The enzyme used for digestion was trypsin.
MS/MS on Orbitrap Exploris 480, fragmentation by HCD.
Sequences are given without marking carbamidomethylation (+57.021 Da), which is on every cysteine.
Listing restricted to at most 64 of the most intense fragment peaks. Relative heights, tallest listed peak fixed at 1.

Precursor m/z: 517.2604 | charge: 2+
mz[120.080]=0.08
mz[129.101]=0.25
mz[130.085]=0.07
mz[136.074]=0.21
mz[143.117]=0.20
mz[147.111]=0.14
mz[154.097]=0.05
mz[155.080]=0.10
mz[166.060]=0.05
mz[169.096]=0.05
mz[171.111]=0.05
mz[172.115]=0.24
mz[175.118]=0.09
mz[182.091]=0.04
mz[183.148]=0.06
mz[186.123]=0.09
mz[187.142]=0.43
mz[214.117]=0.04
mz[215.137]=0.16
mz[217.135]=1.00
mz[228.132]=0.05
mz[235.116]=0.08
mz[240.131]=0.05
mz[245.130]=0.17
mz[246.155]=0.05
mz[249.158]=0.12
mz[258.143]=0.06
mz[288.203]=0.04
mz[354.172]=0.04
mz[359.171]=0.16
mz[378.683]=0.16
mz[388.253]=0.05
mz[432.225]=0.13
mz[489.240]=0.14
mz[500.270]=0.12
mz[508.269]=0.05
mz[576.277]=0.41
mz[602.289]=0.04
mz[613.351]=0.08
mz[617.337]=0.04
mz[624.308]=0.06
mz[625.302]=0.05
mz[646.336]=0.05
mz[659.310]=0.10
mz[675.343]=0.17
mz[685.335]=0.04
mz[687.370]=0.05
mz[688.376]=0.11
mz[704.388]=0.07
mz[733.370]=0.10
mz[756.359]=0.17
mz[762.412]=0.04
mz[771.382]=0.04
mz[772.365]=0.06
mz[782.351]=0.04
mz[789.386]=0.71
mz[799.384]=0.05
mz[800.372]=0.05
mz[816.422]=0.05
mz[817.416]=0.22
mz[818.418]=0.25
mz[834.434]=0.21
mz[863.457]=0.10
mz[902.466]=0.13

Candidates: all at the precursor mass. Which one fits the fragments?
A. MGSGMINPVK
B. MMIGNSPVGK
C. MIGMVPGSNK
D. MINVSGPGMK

D fits best.

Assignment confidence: confident, 99%
Assignments: 129.101 -> y1-18; 130.085 -> y1-17; 147.111 -> y1; 155.080 -> int. GP; 186.123 -> int. NV-28; 214.117 -> int. NV; 217.135 -> a2; 228.132 -> int. IN; 245.130 -> b2; 359.171 -> b3; 432.225 -> y4; 489.240 -> y5; 576.277 -> y6; 602.289 -> b6; 675.343 -> y7; 756.359 -> b8; 771.382 -> y8-18; 772.365 -> y8-17; 789.386 -> y8; 902.466 -> y9